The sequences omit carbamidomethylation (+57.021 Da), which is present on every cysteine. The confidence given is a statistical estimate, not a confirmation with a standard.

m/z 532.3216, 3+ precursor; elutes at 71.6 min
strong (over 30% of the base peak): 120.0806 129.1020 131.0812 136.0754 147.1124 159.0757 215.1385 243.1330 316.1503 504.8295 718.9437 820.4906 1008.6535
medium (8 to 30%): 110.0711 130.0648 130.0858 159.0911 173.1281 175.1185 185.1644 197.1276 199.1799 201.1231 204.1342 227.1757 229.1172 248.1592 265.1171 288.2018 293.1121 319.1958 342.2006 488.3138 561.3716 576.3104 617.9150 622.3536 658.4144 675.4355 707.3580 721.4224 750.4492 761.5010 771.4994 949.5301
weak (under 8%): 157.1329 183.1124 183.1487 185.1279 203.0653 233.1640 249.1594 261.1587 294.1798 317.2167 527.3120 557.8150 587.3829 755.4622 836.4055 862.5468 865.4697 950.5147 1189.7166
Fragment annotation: y1 at 147.11 | y2 at 248.16 | y3 at 319.20 | y9 at 1008.65 | y9^2+ at 504.83 | y10^2+ at 561.37 | y11^2+ at 617.92 | y13^2+ at 718.94 | b2 at 159.08 | y1-H2O at 129.10 | y1-NH3 at 130.09 | a2 at 131.08 | int(SDL) at 316.15 | int(DLL) at 342.20
Possible peptides:
1. SASDLLPIRPLIATK | 0.99
Formula: C72H127N19O21
Calculated mass: 1593.9454 Da
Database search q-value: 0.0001
Order not fixed by the main ion series: S1-A2, S3-D4, P7-I12

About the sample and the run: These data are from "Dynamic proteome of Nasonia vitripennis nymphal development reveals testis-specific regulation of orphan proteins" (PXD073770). Source species: Nasonia vitripennis. The proteins had been digested by trypsin. Measurements were performed with Q Exactive HF as the instrument.